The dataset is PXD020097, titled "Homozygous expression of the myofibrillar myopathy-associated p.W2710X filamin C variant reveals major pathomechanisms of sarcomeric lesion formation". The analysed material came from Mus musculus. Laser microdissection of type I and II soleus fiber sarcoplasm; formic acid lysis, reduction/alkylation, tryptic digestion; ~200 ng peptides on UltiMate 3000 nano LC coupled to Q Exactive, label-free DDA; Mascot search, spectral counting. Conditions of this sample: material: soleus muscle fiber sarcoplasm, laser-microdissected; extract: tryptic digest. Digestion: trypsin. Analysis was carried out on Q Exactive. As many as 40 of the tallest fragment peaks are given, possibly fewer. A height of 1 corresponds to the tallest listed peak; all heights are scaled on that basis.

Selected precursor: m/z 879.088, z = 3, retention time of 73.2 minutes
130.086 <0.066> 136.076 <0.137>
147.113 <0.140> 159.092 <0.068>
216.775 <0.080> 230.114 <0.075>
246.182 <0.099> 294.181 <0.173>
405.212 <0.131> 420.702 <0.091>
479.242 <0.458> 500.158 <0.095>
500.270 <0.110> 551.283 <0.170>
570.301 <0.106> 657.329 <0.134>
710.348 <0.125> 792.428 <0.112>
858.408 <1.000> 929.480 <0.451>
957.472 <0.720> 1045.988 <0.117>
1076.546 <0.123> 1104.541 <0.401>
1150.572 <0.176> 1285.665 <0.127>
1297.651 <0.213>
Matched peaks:
- 858.408: b8
- 957.472: b9
- 479.242: b9++
- 929.480: a9
- 1104.541: b10
- 1297.651: y10
- 1150.572: y9
- 294.181: y2
- 551.283: y4
- 147.113: y1
- 657.329: b6
- 405.212: y3-H2O
- 1076.546: a10
- 792.428: y6
- 570.301: b5
- 420.702: b8-H2O++
- 230.114: internal QT
- 130.086: y1-NH3
Putative IDs: {"(cam)-RIEGGSSNVFSM(ox)FEQTQIQEFK": "70%", "anything else": "30%"}